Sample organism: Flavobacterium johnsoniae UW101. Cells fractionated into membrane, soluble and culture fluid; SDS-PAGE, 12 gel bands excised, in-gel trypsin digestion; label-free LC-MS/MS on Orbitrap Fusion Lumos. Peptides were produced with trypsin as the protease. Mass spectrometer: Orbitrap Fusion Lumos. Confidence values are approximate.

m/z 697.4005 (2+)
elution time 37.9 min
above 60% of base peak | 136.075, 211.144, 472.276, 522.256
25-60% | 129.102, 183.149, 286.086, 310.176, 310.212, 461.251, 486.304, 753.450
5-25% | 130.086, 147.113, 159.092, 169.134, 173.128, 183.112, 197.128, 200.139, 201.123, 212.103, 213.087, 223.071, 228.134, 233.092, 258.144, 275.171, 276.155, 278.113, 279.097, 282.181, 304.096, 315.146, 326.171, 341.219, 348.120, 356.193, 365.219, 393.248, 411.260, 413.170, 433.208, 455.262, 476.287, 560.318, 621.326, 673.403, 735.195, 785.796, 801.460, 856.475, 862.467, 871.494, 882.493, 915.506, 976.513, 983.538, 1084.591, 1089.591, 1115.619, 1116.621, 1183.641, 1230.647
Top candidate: [+26.0157]-LAVTTEPAIPVEK
Confidence in the match: 85%
Close rivals: none found
PTMs: an acetaldehyde adduct on the N-terminus | Calculated monoisotopic mass: 1392.7864 Da | Precursor error: +0.0 ppm | Intensity explained: 39% | Bond coverage: 8 of 12 | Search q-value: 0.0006 | Protein match: Candidate beta-1,3-glucanase Glycoside hydrolase family 16 (Fjoh_4177, A5FC91) | Protein positions: 365-377 | Species: Flavobacterium johnsoniae | Order not fixed by the main ion series: L1-A2, P7-I9, P10-V11
Annotation: 129.102 = y1-H2O, 130.086 = y1-NH3, 147.113 = y1, 183.149 = a2, 211.144 = b2, 258.144 = y2-H2O, 276.155 = y2, 282.181 = internal PAI, 310.212 = b3, 326.171 = internal PVE, 393.248 = b4-H2O, 411.260 = b4, 472.276 = y4, 753.450 = y7, 882.493 = y8, 983.538 = y9, 1084.591 = y10